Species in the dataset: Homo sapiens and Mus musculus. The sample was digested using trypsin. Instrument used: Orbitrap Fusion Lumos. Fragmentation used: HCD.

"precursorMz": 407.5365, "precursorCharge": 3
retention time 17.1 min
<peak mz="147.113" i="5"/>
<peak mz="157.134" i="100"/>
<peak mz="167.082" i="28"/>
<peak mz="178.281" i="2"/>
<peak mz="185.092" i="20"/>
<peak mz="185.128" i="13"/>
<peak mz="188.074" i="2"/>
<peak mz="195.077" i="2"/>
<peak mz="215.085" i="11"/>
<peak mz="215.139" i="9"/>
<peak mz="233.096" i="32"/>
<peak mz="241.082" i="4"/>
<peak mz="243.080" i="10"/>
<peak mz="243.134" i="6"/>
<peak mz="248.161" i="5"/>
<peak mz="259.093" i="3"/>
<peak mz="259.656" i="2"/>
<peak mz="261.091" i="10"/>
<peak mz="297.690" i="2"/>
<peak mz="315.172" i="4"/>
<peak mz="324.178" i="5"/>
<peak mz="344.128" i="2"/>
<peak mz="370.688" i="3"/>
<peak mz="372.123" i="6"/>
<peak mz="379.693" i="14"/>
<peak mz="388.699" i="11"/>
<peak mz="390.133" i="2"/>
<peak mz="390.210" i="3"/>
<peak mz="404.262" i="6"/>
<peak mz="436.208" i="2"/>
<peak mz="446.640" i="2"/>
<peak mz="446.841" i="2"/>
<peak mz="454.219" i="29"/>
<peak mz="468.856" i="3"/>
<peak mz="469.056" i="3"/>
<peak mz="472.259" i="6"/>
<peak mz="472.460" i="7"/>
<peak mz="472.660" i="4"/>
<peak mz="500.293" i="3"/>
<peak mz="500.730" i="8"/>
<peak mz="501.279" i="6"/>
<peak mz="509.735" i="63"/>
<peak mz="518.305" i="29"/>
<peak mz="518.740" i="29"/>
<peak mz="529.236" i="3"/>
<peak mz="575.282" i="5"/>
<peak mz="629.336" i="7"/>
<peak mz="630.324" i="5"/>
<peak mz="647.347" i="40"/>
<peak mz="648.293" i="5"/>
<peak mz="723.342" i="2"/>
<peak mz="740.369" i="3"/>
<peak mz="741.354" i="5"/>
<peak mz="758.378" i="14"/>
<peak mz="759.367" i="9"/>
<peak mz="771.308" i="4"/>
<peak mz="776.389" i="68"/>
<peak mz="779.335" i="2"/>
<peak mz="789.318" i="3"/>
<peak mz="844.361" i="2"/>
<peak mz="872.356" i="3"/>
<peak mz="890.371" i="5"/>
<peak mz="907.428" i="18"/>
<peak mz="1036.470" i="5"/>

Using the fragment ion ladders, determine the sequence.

A neutral mass of 1219.588 Da follows from the precursor at m/z 407.5365 with charge 3+.

y-ion series, C-terminus onward, starting at 19.018 (water plus a proton):
y1 147.113: +128.095 = K
y2 248.161: +101.048 = T
y3 404.262: +156.101 = R
y4 518.305: +114.043 = N
y5 647.347: +129.042 = E
y6 776.389: +129.042 = E
y7 907.428: +131.039 = M
y8 1036.470: +129.042 = E
MH+ - last y ion: 184.12 = a gap that could be A + L/I

The steps fix {184.12}EMEENRTK, where a mass stands for residues that they leave open.

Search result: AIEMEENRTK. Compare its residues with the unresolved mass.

Gap 184.12 -> AI (184.121)
Its calculated mass is 1219.587 Da, and the precursor gives 1219.588.

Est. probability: 99%
Peak annotations: 147.113 y1 | 248.161 y2 | 404.262 y3 | 518.305 y4 | 259.656 y4++ | 647.347 y5 | 324.178 y5++ | 776.389 y6 | 388.699 y6++ | 907.428 y7 | 454.219 y7++ | 1036.470 y8 | 518.740 y8++ | 575.282 y9++ | 185.128 b2 | 500.293 y4-H2O | 501.279 y4-NH3 | 629.336 y5-H2O | 630.324 y5-NH3 | 315.172 y5-H2O++ | 758.378 y6-H2O | 759.367 y6-NH3 | 379.693 y6-H2O++ | 509.735 y8-H2O++ | 529.236 b9-NH3++ | 157.134 a2 | 215.139 internal IE-CO | 233.096 internal EM-CO | 241.082 internal EE-H2O | 243.080 internal EM-H2O | 243.134 internal IE | 259.093 internal EE | 261.091 internal EM | 372.123 internal EME-H2O | 390.133 internal EME